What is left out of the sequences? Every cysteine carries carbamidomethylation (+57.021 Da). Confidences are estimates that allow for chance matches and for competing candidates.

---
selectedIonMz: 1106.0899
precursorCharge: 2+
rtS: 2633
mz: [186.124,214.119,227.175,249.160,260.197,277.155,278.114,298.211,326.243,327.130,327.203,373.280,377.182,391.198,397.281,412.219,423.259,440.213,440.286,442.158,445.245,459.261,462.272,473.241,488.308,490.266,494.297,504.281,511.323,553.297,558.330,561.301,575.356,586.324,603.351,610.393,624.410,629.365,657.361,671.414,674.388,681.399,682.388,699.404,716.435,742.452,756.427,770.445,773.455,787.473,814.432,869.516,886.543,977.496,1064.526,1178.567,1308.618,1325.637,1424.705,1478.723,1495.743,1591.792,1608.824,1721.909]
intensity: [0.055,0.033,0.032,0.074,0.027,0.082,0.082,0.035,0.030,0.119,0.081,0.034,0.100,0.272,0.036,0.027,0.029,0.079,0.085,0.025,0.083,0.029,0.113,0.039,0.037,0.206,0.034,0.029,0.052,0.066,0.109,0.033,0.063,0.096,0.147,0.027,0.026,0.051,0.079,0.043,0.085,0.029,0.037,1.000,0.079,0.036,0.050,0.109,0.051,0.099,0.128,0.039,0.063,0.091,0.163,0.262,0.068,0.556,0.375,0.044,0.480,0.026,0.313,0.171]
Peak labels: 186.12 is int NV-28; 214.12 is int NV; 227.18 is int LL; 249.16 is a2; 260.20 is y2; 277.16 is b2; 278.11 is int YN; 298.21 is int LLA; 326.24 is int VLL; 327.13 is int DPN; 327.20 is int NVL; 373.28 is y3; 377.18 is int YNV; 391.20 is b3; 397.28 is int VLLA; 440.21 is int PNDL; 440.29 is int NVLL; 442.16 is int DPND; 462.27 is a4; 473.24 is b4-17; 488.31 is y4; 490.27 is b4; 553.30 is int PNDLL; 575.36 is a5; 586.32 is b5-17; 603.35 is b5; 681.40 is y6-18; 699.40 is y6; 716.44 is b6; 770.45 is b7-17; 787.47 is b7; 814.43 is y7; 869.52 is b8-17; 886.54 is b8; 977.50 is y8; 1064.53 is y9; 1178.57 is y10; 1308.62 is y11-17; 1325.64 is y11; 1424.71 is y12; 1478.72 is y13-17; 1495.74 is y13; 1608.82 is y14; 1721.91 is y15
Potential peptides:
#1 LYNVLLAVFNSYDPNDLLK (99%)
Calculated mass: 2210.1623 Da | Matched intensity: 87% | Neutral mass: 2210.165 Da | Stretches of unproven order: L1-Y2, P14-N15, L18-K19

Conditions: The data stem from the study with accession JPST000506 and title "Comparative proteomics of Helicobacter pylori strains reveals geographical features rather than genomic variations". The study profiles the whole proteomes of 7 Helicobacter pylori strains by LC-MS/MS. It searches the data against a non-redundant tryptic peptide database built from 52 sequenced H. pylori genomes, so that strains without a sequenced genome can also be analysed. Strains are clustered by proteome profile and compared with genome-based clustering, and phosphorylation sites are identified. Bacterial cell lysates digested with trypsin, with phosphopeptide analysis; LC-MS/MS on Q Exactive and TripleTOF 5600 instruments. Conditions of this sample: organism: Helicobacter pylori. Protein digestion was performed with trypsin.